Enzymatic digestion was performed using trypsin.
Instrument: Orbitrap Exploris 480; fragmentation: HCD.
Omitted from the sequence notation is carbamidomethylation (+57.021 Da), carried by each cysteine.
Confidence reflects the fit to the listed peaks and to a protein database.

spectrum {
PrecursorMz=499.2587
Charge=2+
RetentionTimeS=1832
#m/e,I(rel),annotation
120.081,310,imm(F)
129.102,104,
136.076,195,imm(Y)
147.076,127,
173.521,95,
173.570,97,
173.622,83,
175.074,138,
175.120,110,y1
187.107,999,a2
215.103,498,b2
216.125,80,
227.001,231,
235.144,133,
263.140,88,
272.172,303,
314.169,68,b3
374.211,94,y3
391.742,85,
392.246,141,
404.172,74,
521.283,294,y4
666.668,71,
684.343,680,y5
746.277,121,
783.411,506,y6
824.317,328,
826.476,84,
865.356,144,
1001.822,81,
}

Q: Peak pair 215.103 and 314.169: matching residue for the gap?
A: Spacing 99.066 -> valine (V), residue mass 99.068.

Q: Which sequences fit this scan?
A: DVVYFQAR
ID confidence: 99%

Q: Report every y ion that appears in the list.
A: y1, y3, y4, y5 and y6.